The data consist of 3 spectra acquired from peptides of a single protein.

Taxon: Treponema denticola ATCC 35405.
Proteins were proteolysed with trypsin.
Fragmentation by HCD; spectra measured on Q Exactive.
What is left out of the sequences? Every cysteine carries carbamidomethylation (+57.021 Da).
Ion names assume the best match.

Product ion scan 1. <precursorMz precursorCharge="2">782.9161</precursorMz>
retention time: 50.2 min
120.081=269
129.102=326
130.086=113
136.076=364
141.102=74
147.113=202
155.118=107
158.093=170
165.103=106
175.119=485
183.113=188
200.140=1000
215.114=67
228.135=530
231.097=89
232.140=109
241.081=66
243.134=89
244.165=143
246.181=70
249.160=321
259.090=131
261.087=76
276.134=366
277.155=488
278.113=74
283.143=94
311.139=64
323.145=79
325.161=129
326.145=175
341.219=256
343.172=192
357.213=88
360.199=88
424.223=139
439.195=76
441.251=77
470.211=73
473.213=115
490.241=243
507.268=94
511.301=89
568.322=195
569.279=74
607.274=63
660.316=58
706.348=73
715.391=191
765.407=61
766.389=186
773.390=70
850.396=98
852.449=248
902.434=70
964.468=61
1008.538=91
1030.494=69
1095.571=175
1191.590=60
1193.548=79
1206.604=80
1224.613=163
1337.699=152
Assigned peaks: {"200.140": "a2", "228.135": "b2", "129.102": "y1-H2O", "120.081": "imm(F)", "341.219": "b3", "852.449": "y7", "147.113": "y1", "568.322": "y5", "715.391": "y6", "1095.571": "y10", "1224.613": "y11", "1337.699": "y12", "130.086": "y1-NH3", "1008.538": "y9", "511.301": "y4", "357.213": "y3-NH3", "1206.604": "y11-H2O", "323.145": "internal-GHQ", "246.181": "y2", "1191.590": "b11"}
Candidate peptides:
1. NLLESGVHFGHQVK (confidence 99%)

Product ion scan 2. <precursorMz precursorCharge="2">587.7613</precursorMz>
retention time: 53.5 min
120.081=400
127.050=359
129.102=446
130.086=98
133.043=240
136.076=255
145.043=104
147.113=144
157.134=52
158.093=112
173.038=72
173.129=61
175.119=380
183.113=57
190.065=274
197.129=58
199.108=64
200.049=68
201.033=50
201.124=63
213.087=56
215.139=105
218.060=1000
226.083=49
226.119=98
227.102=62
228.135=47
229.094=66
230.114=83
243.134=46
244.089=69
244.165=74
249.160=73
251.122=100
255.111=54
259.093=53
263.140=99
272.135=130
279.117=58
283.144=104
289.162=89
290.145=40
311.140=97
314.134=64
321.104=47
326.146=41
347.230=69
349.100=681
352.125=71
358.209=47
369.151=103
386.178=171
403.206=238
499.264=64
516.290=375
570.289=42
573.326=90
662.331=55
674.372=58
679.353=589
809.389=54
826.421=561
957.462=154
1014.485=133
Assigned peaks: {"218.060": "b2", "349.100": "b3", "679.353": "y5", "826.421": "y6", "120.081": "imm(F)", "175.119": "y1", "516.290": "y4", "190.065": "a2", "136.076": "imm(Y)", "133.043": "a1", "403.206": "y3", "386.178": "y3-NH3", "957.462": "y7", "1014.485": "y8", "272.135": "y2-NH3", "158.093": "y1-NH3", "283.144": "internal-FY-CO", "251.122": "internal-MF-CO", "311.140": "internal-FY", "289.162": "y2", "200.049": "b2-H2O", "229.094": "internal-NN", "499.264": "y4-NH3", "279.117": "internal-MF", "662.331": "y5-NH3", "809.389": "y6-NH3", "321.104": "a3", "228.135": "internal-IN"}
Candidate peptides:
1. CGMFYINNR (confidence 99%)

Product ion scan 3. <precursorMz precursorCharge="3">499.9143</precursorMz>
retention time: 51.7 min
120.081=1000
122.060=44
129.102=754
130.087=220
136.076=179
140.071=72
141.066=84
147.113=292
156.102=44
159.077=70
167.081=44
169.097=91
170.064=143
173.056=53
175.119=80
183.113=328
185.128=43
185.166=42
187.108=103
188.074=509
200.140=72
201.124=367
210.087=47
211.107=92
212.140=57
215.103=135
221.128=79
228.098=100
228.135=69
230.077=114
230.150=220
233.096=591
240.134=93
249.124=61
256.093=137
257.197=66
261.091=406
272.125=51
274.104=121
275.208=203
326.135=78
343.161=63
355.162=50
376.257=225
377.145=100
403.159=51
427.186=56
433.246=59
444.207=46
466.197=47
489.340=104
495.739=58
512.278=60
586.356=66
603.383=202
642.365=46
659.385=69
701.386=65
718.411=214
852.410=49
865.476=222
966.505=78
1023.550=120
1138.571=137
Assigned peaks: {"120.081": "imm(F)", "129.102": "y1-H2O", "233.096": "a2", "261.091": "b2", "147.113": "y1", "376.257": "y3", "865.476": "y7", "130.087": "y1-NH3", "230.150": "internal-TK", "718.411": "y6", "275.208": "y2", "603.383": "y5", "1138.571": "y10", "256.093": "internal-DGT-H2O", "215.103": "internal-VD", "274.104": "internal-DGT", "1023.550": "y9", "230.077": "internal-DN", "489.340": "y4", "187.108": "internal-VD-CO", "377.145": "internal-FDN", "141.066": "internal-GT-H2O", "221.128": "internal-TF-CO", "200.140": "internal-NL-CO", "159.077": "internal-GT", "228.135": "internal-NL", "586.356": "y5-NH3", "257.197": "y2-H2O", "701.386": "y6-NH3", "343.161": "internal-DNL", "249.124": "internal-TF", "512.278": "y9²⁺", "433.246": "y7²⁺", "212.140": "internal-TK-H2O", "173.056": "internal-DG", "272.125": "internal-VDG", "444.207": "internal-DNLT"}
Candidate peptides:
1. MEVDGTFDNLTKK (confidence 99%)

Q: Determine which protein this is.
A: Small ribosomal subunit protein uS2 (rpsB, Q73K75).

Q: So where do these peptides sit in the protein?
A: NLLESGVHFGHQVK (8-21), CGMFYINNR (87-95), MEVDGTFDNLTKK (120-132).

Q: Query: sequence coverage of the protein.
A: Out of 291 residues, 36; that is 12%.